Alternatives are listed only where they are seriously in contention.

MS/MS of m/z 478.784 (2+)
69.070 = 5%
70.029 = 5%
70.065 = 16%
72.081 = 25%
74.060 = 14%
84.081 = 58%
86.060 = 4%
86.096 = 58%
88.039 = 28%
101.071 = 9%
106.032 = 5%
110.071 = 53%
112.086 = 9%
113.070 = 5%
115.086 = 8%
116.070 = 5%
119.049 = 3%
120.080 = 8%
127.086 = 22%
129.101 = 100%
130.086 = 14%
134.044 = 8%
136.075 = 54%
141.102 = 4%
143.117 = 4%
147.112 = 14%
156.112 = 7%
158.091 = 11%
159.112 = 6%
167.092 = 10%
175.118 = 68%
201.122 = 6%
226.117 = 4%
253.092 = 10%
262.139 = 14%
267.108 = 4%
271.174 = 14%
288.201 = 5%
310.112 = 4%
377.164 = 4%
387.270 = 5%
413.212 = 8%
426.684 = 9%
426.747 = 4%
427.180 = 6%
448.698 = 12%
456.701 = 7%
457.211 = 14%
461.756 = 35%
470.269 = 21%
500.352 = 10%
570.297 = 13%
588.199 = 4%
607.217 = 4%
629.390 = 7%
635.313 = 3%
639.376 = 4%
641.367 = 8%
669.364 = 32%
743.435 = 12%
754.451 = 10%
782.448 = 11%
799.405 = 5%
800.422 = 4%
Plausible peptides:
- (cam)-RNELVIR (confidence 70%)
Precursor neutral mass: 955.553 Da
Annotation:
175.118	y1
86.096	imm(L/I)
669.364	b5
72.081	imm(V)
470.269	parent-NH3++
457.211	b3
271.174	y2-NH3
570.297	b4
743.435	y6
782.448	b6
158.091	y1-NH3
754.451	a6
500.352	y4
112.086	imm(R-NH3)
641.367	a5
629.390	y5
288.201	y2
387.270	y3

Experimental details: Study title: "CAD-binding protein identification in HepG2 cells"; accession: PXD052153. The sample was prepared from Homo sapiens. Conditions of this sample: strain: HepG2; material: cell lysate; genotype: stable expression of FLAG-tagged CAD; treatment: pull-down with bait FLAG-CAD; extract: anti-FLAG M2 affinity purification, on-bead tryptic digest. Digestion: trypsin. Which instrument and fragmentation? Q Exactive and HCD.